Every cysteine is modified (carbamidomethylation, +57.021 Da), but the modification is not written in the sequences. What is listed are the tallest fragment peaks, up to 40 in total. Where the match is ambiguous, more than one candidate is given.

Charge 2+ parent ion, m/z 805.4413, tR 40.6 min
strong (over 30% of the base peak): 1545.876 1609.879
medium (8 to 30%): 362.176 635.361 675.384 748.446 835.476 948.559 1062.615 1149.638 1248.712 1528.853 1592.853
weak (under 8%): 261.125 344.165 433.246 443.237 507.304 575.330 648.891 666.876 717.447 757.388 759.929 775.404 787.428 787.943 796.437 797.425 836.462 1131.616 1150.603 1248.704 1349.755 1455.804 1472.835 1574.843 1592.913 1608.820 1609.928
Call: M(ox)LTVSNLSLQFGKR
Posterior probability: 99%
Molecular formula: C70H120N20O21S
Share of listed intensity explained: 69%
Bonds covered: 9 of 13
From protein: Probable ATP-binding protein YbiT (D1631_01175, A0A3M7LGC0)
Position in protein: 1-14
Species: Chryseobacterium nematophagum
Neutral mass: 1608.868 Da
Assignments: [(261.125, "b2"), (344.165, "b3-H2O"), (362.176, "b3"), (443.237, "b4-H2O"), (507.304, "y4"), (575.330, "y10^2+"), (635.361, "y5"), (666.876, "y12-NH3^2+"), (675.384, "y12^2+"), (748.446, "y6"), (757.388, "b7-H2O"), (775.404, "b7"), (796.437, "prec-H2O^2+"), (835.476, "y7"), (948.559, "y8"), (1062.615, "y9"), (1131.616, "y10-H2O"), (1149.638, "y10"), (1248.704, "y11"), (1349.755, "y12"), (1609.879, "prec")]

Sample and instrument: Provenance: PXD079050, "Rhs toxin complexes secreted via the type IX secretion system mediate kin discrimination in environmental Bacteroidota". Organism of origin: Chryseobacterium nematophagum. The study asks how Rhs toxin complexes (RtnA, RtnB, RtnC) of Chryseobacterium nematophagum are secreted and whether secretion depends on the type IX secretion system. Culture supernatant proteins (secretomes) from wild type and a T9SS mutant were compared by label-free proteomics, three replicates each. The sample: material: culture supernatant (secreted proteins); time: overnight culture; extract: TCA precipitation. Proteolysis: trypsin. The instrument used was timsTOF HT.